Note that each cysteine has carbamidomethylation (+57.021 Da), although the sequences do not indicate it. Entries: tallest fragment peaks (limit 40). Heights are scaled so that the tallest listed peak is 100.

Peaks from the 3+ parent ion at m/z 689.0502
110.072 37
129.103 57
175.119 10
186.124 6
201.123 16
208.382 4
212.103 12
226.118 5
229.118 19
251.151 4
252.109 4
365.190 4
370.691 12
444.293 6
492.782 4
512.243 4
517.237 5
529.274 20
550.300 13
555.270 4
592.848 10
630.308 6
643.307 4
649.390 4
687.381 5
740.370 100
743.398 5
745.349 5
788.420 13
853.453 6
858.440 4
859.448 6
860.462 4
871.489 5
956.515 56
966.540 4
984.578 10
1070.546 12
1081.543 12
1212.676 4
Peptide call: LDSGKELKIDIIPNPQER
Probability correct: 99%
Next best: nothing close
Elemental formula: C90H153N25O30
Calculated mass: 2064.1215 Da
Intensity explained: 53%
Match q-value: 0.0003
Identified fragments: 175.119 -> y1, 186.124 -> int. GK, 201.123 -> a2, 212.103 -> int. PN, 226.118 -> int. PQ, 229.118 -> b2, 370.691 -> y6 2+, 492.782 -> b9 2+, 512.243 -> y4-NH3, 529.274 -> y4, 550.300 -> b10 2+, 630.308 -> b6, 643.307 -> y5, 740.370 -> y6, 743.398 -> b7, 853.453 -> y7, 871.489 -> b8, 966.540 -> y8, 984.578 -> b9, 1081.543 -> y9, 1212.676 -> b11

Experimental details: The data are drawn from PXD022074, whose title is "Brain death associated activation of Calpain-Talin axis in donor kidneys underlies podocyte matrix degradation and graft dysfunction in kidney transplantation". Source species: Homo sapiens. Sample details: run type: fraction series; material: kidney cortex biopsy, pooled; fraction: gel slice 08. Peptides were produced with trypsin as the protease. Acquisition was done on Q Exactive HF.